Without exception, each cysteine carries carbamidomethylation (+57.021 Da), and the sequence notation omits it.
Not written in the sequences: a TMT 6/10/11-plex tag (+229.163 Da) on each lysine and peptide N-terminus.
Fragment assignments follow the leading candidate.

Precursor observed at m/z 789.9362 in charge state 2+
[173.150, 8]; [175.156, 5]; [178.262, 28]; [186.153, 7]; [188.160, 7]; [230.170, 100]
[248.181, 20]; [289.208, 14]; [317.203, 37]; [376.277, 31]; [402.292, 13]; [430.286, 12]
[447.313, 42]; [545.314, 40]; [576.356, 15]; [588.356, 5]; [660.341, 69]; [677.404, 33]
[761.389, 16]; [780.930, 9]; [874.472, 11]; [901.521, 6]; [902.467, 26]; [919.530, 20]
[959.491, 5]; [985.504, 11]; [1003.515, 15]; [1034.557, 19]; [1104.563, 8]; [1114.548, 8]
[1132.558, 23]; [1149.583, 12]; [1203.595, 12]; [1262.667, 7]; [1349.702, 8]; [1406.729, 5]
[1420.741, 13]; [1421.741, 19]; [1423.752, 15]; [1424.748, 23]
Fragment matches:
* 376.277 = y1 +K
* 447.313 = y2 +A
* 576.356 = y3 +E
* 677.404 = y4 +T
* 919.530 = y6 +EI
* 1034.557 = y7 +D
* 1149.583 = y8 +D
* 1262.667 = y9 +I
* 317.203 = b1 +S
* 430.286 = b2 +I
* 545.314 = b3 +D
* 660.341 = b4 +D
* 902.467 = b6 +EI
* 1003.515 = b7 +T
* 1132.558 = b8 +E
* 1203.595 = b9 +A
* 901.521 = y6-18
* 985.504 = b7-18
* 1114.548 = b8-18
* 289.208 = a1
* 402.292 = a2
* 874.472 = a6
* 1104.563 = a8
* 780.930 = precursor-18^2+
* 230.170 = intact tag
Plausible peptides:
1. SIDDEITEAK, secure
Modifications: only the fixed ones; Theoretical neutral mass: 1577.8554 Da; Explained intensity: 76%; Cleavages seen: 8 of 9; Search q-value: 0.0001; Precursor neutral mass: 1577.858 Da; Order taken from the database: E5-I6

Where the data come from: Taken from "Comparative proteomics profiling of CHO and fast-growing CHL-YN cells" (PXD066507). The specimen is from Cricetulus griseus. The protease used was trypsin. MS/MS on Orbitrap Fusion Lumos, fragmentation by HCD.